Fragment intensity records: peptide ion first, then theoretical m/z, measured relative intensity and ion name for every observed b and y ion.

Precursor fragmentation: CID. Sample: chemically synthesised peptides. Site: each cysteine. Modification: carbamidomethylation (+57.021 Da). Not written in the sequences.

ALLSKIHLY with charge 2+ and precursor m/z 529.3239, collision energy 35
[182.0812,20.4] [y1+]
[185.1284,18.5] [b2+]
[295.1652,22.2] [y2+]
[298.2125,9.3] [b3+]
[337.2052,3.7] [y5++]
[380.7213,5.6] [y6++]
[382.2449,20.4] [b7++]
[385.2445,5.6] [b4+]
[432.2242,9.3] [y3+]
[437.2633,100.0] [y7++]
[438.7869,59.3] [b8++]
[493.8053,16.7] [y8++]
[513.3395,3.7] [b5+]
[545.3082,11.1] [y4+]
[626.4236,5.6] [b6+]
[673.4032,13.0] [y5+]
[760.4352,53.7] [y6+]
[763.4825,40.7] [b7+]
[873.5193,53.7] [y7+]
[876.5665,25.9] [b8+]

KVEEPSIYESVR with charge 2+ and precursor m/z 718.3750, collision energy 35
[228.1707,2.0] [b2+]
[357.2133,3.0] [b3+]
[361.2194,4.0] [y3+]
[475.7507,5.0] [y8++]
[486.2558,11.0] [b4+]
[490.2620,3.0] [y4+]
[653.3253,12.0] [y5+]
[654.3275,5.0] [y11++]
[766.4094,3.0] [y6+]
[783.4247,4.0] [b7+]
[853.4414,6.0] [y7+]
[946.4880,1.0] [b8+]
[950.4942,100.0] [y8+]
[1075.5306,4.0] [b9+]
[1079.5367,19.0] [y9+]
[1208.5793,40.0] [y10+]
[1261.6311,3.0] [b11+]
[1307.6478,20.0] [y11+]

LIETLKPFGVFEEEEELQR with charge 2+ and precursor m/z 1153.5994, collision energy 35
[416.2616,1.0] [y3+]
[457.2657,4.0] [b4+]
[545.3042,2.0] [y4+]
[570.3497,3.0] [b5+]
[674.3468,3.0] [y5+]
[803.3893,3.0] [y6+]
[804.8807,2.0] [y13++]
[868.9282,11.0] [y14++]
[925.4702,2.0] [y15++]
[932.4319,5.0] [y7+]
[942.5659,1.0] [b8+]
[975.9940,7.0] [y16++]
[1040.5153,5.0] [y17++]
[1061.4746,3.0] [y8+]
[1098.6558,2.0] [b10+]
[1208.5430,10.0] [y9+]
[1307.6113,3.0] [y10+]
[1364.6328,8.0] [y11+]
[1374.7667,2.0] [b12+]
[1511.7013,3.0] [y12+]
[1608.7540,100.0] [y13+]
[1736.8490,9.0] [y14+]

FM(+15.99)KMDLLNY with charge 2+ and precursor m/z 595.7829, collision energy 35
[182.0812,7.1] [y1+]
[277.6269,9.5] [b4++]
[295.1111,11.9] [b2+]
[296.1241,48.8] [y2+]
[391.6824,3.6] [b6++]
[409.2082,14.3] [y3+]
[423.2061,4.8] [b3+]
[448.7310,8.3] [y7++]
[505.2459,65.5] [b8++]
[522.2922,11.9] [y4+]
[554.2465,7.1] [b4+]
[637.3192,3.6] [y5+]
[669.2735,14.3] [b5+]
[768.3597,6.0] [y6+]
[782.3575,29.8] [b6+]
[895.4416,100.0] [b7+]
[896.4546,78.6] [y7+]
[1009.4846,15.5] [b8+]
[1043.4900,3.6] [y8+]

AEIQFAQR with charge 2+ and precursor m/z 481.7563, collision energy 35
[175.1190,12.0] [y1+]
[201.0870,41.0] [b2+]
[261.1452,3.0] [y4++]
[303.1775,17.0] [y2+]
[314.1711,26.0] [b3+]
[374.2146,38.0] [y3+]
[381.7165,100.0] [y6++]
[442.2296,23.0] [b4+]
[446.2378,5.0] [y7++]
[521.2831,71.0] [y4+]
[589.2980,18.0] [b5+]
[649.3416,75.0] [y5+]
[660.3351,13.0] [b6+]
[762.4257,54.0] [y6+]
[788.3937,13.0] [b7+]

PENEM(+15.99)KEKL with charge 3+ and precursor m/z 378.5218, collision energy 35
[132.1019,5.9] [y1+]
[227.1026,11.8] [b2+]
[260.1969,5.9] [y2+]
[332.6885,100.0] [y5++]
[341.1456,29.4] [b3+]
[389.2395,5.9] [y3+]
[437.6842,11.8] [b7++]
[454.2313,41.2] [y7++]
[470.1881,70.6] [b4+]
[501.7317,70.6] [b8++]
[517.3344,11.8] [y4+]
[518.7526,52.9] [y8++]

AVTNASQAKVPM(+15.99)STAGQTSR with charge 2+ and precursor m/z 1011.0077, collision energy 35
[548.2787,2.1] [y5+]
[619.3158,2.1] [y6+]
[672.3311,2.1] [b7+]
[743.3682,8.5] [b8+]
[782.8911,2.1] [y15++]
[807.3955,6.4] [y8+]
[871.4632,6.4] [b9+]
[925.9549,4.3] [y18++]
[954.4309,2.1] [y9+]
[970.5316,95.8] [b10+]
[1051.4836,100.0] [y10+]
[1150.5521,23.4] [y11+]
[1214.6198,6.4] [b12+]
[1278.6471,10.6] [y12+]
[1349.6842,8.5] [y13+]
[1564.7748,2.1] [y15+]

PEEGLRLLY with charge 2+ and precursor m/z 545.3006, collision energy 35
[182.0812,8.0] [y1+]
[227.1026,33.0] [b2+]
[295.1652,6.0] [y2+]
[341.6796,16.0] [b6++]
[356.1452,16.0] [b3+]
[398.2216,36.0] [b7++]
[408.2493,2.0] [y3+]
[413.1667,2.0] [b4+]
[432.2529,3.0] [y7++]
[454.7636,100.0] [b8++]
[526.2507,3.0] [b5+]
[564.3504,14.0] [y4+]
[677.4344,5.0] [y5+]
[682.3519,18.0] [b6+]
[734.4559,34.0] [y6+]
[795.4359,19.0] [b7+]
[863.4985,72.0] [y7+]
[908.5200,20.0] [b8+]
[992.5411,16.0] [y8+]

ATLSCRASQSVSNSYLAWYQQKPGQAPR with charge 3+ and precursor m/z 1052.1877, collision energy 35
[343.2088,3.0] [y3+]
[471.2674,1.0] [y4+]
[505.2805,2.0] [y9++]
[528.2889,2.0] [y5+]
[531.7535,1.0] [b10++]
[586.8122,10.0] [y10++]
[625.3416,100.0] [y6+]
[679.8518,10.0] [y11++]
[681.8251,2.0] [b13++]
[689.3399,4.0] [b6+]
[715.3704,11.0] [y12++]
[725.3412,8.0] [b14++]
[753.4366,26.0] [y7+]
[760.3770,7.0] [b7+]
[771.9124,6.0] [y13++]
[806.8729,4.0] [b15++]
[847.4091,6.0] [b8+]
[853.4441,4.0] [y14++]
[863.4149,5.0] [b16++]
[881.4952,20.0] [y8+]
[896.9601,5.0] [y15++]
[898.9334,6.0] [b17++]
[953.9816,2.0] [y16++]
[975.4677,17.0] [b9+]
[991.9731,7.0] [b18++]
[997.4976,10.0] [y17++]
[1009.5538,34.0] [y9+]
[1062.4996,4.0] [b10+]
[1073.5048,3.0] [b19++]
[1090.5479,5.0] [y19++]
[1137.5341,4.0] [b20++]
[1154.5771,3.0] [y20++]
[1161.5681,17.0] [b11+]
[1172.6171,32.0] [y10+]
[1198.0931,4.0] [y21++]
[1201.5634,6.0] [b21++]
[1233.6117,5.0] [y22++]
[1248.6001,7.0] [b12+]
[1265.6108,2.0] [b22++]
[1314.1372,4.0] [b23++]
[1342.6479,5.0] [b24++]
[1358.6964,23.0] [y11+]
[1362.6431,9.0] [b13+]
[1391.6775,2.0] [y24++]
[1406.6772,4.0] [b25++]
[1429.7335,18.0] [y12+]
[1435.1936,2.0] [y25++]
[1449.6750,5.0] [b14+]
[1490.7222,1.0] [b27++]
[1491.7356,2.0] [y26++]
[1542.8176,5.0] [y13+]
[1612.7384,6.0] [b15+]
[1705.8809,1.0] [y14+]
[1725.8225,11.0] [b16+]
[1796.8596,14.0] [b17+]
[1982.9388,5.0] [b18+]

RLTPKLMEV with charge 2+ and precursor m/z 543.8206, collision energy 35
[247.1288,11.1] [y2+]
[270.1924,40.0] [b2+]
[298.6976,77.8] [b5++]
[355.2396,40.0] [b6++]
[371.2401,60.0] [b3+]
[378.1693,11.1] [y3+]
[409.2280,15.6] [y7++]
[420.7598,35.5] [b7++]
[465.7701,6.7] [y8++]
[468.2929,15.6] [b4+]
[485.2811,100.0] [b8++]
[491.2534,8.9] [y4+]
[596.3879,44.4] [b5+]
[709.4719,57.8] [b6+]
[716.4011,15.6] [y6+]
[840.5124,44.4] [b7+]
[969.5550,2.2] [b8+]

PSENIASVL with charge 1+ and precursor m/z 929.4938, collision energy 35
[314.1347,3.9] [b3+]
[428.1776,29.4] [b4+]
[541.2617,70.6] [b5+]
[612.2988,92.1] [b6+]
[616.3665,2.0] [y6+]
[699.3308,31.4] [b7+]
[745.4091,9.8] [y7+]
[798.3992,100.0] [b8+]